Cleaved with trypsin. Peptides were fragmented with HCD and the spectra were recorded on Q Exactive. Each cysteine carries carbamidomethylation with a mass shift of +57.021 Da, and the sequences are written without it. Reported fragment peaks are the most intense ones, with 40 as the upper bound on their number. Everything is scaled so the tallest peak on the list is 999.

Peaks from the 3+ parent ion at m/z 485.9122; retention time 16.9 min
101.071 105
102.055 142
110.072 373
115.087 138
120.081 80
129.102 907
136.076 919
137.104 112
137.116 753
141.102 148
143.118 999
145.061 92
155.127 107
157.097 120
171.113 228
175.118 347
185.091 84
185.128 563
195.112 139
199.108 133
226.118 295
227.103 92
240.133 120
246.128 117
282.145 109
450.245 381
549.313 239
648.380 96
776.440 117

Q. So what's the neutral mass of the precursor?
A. 1454.715 Da. Working: subtract the proton mass 1.00728 from the m/z, then multiply by 3.

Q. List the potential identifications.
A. AVSGYSDQVVHQR(+10), near certain, 99%

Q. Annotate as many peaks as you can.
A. 101.071 is Imm-Q, 110.072 is Imm-H, 136.076 is Imm-Y, 143.118 is a2, 145.061 is int SG, 157.097 is y2^2+, 171.113 is b2, 185.128 is y1, 240.133 is b3-18, 450.245 is y3, 549.313 is y4, 648.380 is y5, 776.440 is y6